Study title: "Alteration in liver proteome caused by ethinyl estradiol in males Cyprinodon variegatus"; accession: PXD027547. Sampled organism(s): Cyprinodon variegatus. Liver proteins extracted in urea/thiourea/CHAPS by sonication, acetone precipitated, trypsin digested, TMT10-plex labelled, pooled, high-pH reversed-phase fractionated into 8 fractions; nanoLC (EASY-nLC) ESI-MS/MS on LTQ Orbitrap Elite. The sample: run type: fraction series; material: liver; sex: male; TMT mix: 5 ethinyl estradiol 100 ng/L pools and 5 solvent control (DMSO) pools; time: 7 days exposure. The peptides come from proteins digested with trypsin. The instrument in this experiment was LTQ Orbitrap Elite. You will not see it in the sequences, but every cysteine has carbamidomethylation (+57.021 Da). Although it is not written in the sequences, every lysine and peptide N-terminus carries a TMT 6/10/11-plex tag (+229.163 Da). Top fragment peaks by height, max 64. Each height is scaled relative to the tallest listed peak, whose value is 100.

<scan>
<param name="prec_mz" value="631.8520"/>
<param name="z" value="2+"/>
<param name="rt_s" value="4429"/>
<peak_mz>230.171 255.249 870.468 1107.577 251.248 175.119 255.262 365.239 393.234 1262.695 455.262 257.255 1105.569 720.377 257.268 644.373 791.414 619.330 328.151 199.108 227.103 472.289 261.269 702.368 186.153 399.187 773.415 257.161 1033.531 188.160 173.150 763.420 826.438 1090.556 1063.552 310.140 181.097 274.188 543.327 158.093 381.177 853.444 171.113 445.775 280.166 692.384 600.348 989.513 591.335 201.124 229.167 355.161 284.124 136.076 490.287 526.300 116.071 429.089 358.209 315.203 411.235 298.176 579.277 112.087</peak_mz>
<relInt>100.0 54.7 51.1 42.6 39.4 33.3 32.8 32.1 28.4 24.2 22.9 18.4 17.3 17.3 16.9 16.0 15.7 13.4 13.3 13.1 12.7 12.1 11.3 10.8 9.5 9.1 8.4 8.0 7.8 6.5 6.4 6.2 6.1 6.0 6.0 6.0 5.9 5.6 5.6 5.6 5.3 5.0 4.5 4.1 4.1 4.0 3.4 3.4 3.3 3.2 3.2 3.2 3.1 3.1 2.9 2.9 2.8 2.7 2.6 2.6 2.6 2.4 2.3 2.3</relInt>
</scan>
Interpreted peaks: 112.087 -> imm R-17, 136.076 -> imm Y, 158.093 -> y1-17, 175.119 -> y1, 230.171 -> tag ion, 257.161 -> y2-17, 274.188 -> y2, 280.166 -> int PTV-18, 298.176 -> int PTV, 310.140 -> int PET-18, 328.151 -> int PET, 358.209 -> y3-17, 365.239 -> a1, 393.234 -> b1, 399.187 -> int PETA, 455.262 -> y4-17, 472.289 -> y4, 490.287 -> b2, 526.300 -> y5-17, 543.327 -> y5, 591.335 -> a3, 619.330 -> b3, 644.373 -> y6, 692.384 -> a4, 702.368 -> b4-18, 720.377 -> b4, 763.420 -> a5, 773.415 -> y7, 791.414 -> b5, 853.444 -> y8-17, 870.468 -> y8, 989.513 -> b7, 1262.695 -> p
Suggested sequence: YPETAPTVR
P(correct): 99%
Elemental formula: C54[13C]4H92N13[15N]O17
Monoisotopic mass: 1261.6869 Da
Share of listed intensity explained: 57%
Bonds covered: 7 of 8
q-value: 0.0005
Organism: Cyprinodon variegatus
Measured neutral mass: 1261.689 Da
Stretches of unproven order: P6-T7